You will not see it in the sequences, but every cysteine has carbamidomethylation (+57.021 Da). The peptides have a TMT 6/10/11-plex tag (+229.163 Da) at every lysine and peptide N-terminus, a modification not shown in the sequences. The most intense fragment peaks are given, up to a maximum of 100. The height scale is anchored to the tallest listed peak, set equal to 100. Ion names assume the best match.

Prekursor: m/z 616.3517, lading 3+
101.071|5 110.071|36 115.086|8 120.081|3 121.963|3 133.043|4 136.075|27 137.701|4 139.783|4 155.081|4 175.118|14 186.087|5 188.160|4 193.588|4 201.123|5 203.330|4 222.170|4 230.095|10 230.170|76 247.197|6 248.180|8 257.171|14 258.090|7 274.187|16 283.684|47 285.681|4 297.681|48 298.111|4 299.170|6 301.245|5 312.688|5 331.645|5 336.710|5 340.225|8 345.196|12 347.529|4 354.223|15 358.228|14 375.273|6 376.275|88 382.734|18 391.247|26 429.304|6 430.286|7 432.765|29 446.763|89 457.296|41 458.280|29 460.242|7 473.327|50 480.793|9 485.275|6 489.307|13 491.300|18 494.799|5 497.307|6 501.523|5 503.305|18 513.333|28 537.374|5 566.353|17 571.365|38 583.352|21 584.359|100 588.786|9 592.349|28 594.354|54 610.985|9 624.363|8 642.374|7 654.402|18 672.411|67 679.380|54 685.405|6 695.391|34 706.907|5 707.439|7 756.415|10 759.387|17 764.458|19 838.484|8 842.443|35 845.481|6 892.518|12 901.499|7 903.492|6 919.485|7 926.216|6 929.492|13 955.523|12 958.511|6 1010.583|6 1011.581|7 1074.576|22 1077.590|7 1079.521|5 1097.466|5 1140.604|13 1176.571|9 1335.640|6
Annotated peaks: 376.275 y1 +K; 491.300 y2 +D; 592.349 y3 +T; 679.380 y4 +S; 842.443 y5 +Y; 955.523 y6 +L; 1140.604 y8 +GQ; 358.228 b1 +Q; 457.296 b2 +V; 594.354 b3 +H; 297.681 b3++; 707.439 b4 +I; 354.223 b4++; 764.458 b5 +G; 382.734 b5++; 892.518 b6 +Q; 446.763 b6++; 503.305 b7++ +L; 429.304 a2; 299.170 int(IGQ); 101.071 imm. Q; 110.071 imm. H; 136.075 imm. Y; 230.170 tag ion
Match: QVHIGQLYSTDK, probability 0.99
Formula: C77[13C]8H137N19[15N]2O24 | Error: -1.2 ppm | Explained intensity: 44% | From protein: Complex 1 LYR protein domain-containing protein (LYRM4, A0ABI7XZF1) | Precursor neutral mass: 1846.033 Da | Specificity: one end was not made by the enzyme | Residues the ladder does not order: none

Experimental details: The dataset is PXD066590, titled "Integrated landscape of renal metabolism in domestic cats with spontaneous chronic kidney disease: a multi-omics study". The sample is from Felis catus. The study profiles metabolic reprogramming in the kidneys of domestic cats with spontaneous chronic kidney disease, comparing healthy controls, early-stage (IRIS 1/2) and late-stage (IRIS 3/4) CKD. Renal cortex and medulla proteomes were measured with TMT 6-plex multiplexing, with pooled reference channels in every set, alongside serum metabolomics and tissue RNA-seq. Sample details: material: kidney medulla. Proteins were subjected to digestion with trypsin. The instrument used was Orbitrap Fusion Lumos.